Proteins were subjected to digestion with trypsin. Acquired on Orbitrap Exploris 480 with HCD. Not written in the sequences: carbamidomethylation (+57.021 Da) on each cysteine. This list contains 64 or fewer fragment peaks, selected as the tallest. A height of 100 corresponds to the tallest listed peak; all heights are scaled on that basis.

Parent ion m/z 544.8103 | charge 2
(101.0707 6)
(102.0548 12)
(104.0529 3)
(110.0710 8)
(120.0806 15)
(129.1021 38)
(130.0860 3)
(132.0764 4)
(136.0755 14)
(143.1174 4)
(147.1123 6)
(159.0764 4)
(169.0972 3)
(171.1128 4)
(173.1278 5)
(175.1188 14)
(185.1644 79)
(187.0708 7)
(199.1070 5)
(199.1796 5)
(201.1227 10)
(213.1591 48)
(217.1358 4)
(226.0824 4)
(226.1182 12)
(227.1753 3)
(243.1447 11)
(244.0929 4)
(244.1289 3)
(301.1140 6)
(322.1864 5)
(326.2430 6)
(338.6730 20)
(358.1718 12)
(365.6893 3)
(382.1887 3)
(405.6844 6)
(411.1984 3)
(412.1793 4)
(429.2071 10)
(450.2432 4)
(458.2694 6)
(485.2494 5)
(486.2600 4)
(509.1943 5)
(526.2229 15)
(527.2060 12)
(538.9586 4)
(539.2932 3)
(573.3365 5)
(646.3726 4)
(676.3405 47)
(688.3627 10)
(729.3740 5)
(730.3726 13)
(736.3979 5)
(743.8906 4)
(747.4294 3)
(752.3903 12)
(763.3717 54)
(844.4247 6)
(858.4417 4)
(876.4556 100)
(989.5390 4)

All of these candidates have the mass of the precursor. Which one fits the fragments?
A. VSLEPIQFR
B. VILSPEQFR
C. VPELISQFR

B. Per candidate, the matched b and y ions number 4 for A, 11 for B and 4 for C.

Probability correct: 0.99
Annotation: 101.0707 -> imm(Q) | 102.0548 -> imm(E) | 120.0806 -> imm(F) | 173.1278 -> internal LS-CO | 175.1188 -> y1 | 185.1644 -> a2 | 199.1796 -> internal IL-CO | 201.1227 -> internal LS | 213.1591 -> b2 | 227.1753 -> internal IL | 322.1864 -> y2 | 326.2430 -> b3 | 338.6730 -> y5^2 | 382.1887 -> y6^2 | 450.2432 -> y3 | 676.3405 -> y5 | 763.3717 -> y6 | 858.4417 -> y7-H2O | 876.4556 -> y7 | 989.5390 -> y8